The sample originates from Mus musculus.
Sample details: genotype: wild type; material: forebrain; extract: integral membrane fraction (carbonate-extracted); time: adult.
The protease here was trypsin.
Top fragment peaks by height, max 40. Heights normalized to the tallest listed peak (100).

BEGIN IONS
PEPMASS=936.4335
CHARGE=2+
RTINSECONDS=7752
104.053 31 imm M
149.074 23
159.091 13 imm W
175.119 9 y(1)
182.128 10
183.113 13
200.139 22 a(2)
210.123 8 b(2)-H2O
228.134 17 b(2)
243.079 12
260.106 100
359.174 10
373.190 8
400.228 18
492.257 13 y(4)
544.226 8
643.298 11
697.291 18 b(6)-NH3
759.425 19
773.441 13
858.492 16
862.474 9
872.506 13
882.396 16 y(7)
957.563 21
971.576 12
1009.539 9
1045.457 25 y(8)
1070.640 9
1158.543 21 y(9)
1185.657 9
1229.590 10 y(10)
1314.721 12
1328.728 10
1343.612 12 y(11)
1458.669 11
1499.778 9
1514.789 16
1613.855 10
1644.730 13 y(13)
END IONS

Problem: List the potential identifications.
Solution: QVWDNALYC[+57.0215]VMGPYR [high]
Probable second peptide in the scan: MQINAEEVVVGDLVEVK, charge 2, m/z 936.49; its peaks: b(2) 260.106, b(3) 373.190, y(7) 759.425, y(8) 858.492, y(9) 957.563, y(12) 1314.721